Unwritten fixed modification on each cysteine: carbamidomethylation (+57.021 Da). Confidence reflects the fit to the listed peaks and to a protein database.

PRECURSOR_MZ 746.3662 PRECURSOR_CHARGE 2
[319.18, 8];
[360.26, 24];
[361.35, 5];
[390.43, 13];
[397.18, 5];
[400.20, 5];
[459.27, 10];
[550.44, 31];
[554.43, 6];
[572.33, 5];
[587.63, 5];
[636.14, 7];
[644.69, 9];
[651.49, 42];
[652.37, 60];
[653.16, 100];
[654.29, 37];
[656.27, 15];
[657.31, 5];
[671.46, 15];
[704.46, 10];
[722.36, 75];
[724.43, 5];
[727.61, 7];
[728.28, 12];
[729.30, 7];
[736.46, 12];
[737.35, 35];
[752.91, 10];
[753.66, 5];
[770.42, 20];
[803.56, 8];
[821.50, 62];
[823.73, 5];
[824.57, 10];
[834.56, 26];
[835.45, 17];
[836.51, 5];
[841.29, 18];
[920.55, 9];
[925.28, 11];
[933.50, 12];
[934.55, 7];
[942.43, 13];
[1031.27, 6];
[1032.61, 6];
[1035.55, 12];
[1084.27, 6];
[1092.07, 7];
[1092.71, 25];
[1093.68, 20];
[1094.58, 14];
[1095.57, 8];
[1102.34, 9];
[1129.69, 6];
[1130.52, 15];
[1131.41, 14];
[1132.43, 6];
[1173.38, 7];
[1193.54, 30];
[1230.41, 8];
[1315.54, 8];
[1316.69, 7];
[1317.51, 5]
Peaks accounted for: 319.18 [y3 +GSR] | 390.43 [y4 +A] | 550.44 [y5 +C] | 651.49 [y6 +T] | 722.36 [y7 +A] | 821.50 [y8 +V] | 920.55 [y9 +V] | 1035.55 [y10 +D] | 1092.71 [y11 +G] | 1193.54 [y12 +T] | 400.20 [b4] | 572.33 [b6 +GD] | 671.46 [b7 +V] | 770.42 [b8 +V] | 841.29 [b9 +A] | 942.43 [b10 +T] | 704.46 [y7-H2O] | 803.56 [y8-H2O] | 554.43 [b6-H2O] | 824.57 [b9-NH3] | 737.35 [precursor-H2O^2] | 1093.68 [y11 iso1]
Best hit: ANITGDVVATCAGSR, 0.99
Modified residues: only the fixed ones
Calculated mass: 1490.7147 Da
Mass error: +2.1 ppm
Matched intensity: 46%
Species: Anaerotignum neopropionicum
Neutral mass: 1490.718 Da
Order not fixed by the main ion series: A1-I3, G13-R15

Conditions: The study covers Acetobacterium wieringae and Anaerotignum neopropionicum DSM 3847. Recorded for this sample: strain: Acetobacterium wieringae strain JM + Anaerotignum neopropionicum DSM 3847; material: cell pellet; treatment: carbon monoxide with 20 mM acetate; medium: basal medium with 1 mM formate, 0.1 g/L yeast extract, 20 mM acetate, CO/N2/CO2 (50:30:20) headspace; time: day 15; extract: SDS lysate, in-gel trypsin digest; fraction: gel slice 2. Digestion enzyme: trypsin. Fragment spectra were generated by CID and measured on LTQ Orbitrap. MS2 resolution: low (0.5 m/z tolerance).